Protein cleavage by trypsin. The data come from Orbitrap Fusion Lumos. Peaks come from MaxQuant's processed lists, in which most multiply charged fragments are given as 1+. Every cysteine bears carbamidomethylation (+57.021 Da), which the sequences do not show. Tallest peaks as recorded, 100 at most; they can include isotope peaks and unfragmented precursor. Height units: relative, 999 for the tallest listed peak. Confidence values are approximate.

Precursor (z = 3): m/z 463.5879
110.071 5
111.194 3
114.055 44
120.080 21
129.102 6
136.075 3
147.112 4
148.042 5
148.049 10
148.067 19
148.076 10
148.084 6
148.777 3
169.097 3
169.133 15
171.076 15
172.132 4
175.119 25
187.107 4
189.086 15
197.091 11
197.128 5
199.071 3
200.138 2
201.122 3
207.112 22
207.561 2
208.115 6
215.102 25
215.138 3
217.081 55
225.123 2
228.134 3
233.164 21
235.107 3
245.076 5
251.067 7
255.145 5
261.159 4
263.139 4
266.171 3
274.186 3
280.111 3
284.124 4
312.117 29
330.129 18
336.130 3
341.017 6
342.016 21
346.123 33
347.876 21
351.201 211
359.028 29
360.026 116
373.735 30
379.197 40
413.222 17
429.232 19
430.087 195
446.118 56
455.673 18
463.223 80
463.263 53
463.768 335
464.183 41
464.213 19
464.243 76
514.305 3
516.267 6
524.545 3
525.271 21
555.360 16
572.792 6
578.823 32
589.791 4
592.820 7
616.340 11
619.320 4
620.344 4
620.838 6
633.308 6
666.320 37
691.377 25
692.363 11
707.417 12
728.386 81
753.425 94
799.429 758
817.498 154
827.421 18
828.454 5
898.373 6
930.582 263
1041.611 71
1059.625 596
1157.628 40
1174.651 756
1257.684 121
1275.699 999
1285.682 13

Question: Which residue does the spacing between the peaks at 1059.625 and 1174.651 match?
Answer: The distance between the peaks is 115.026, which fits the residue mass of aspartate (D), 115.027.

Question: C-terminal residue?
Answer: Arginine, symbol R.

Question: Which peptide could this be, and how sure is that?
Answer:
#1 (ac)-ATDELASKLSRR (very strong)

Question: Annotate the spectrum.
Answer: 114.055 b1; 175.119 y1; 187.107 a2; 189.086 internal-TD-CO; 197.091 b2-H2O; 199.071 internal-TD-H2O; 201.122 internal-LS; 215.102 b2; 217.081 internal-TD; 245.076 internal-DE; 266.171 y4 2+; 312.117 b3-H2O; 330.129 b3; 346.123 internal-TDE; 373.735 y6 2+; 514.305 y4-NH3; 578.823 y10-H2O 2+; 817.498 y7; 930.582 y8; 1041.611 y9-H2O; 1059.625 y9; 1157.628 y10-NH3; 1174.651 y10; 1257.684 y11-H2O; 1275.699 y11

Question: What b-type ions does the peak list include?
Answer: b1, b2 and b3.

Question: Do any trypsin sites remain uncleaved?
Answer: 2, C-terminal to K8 and R11.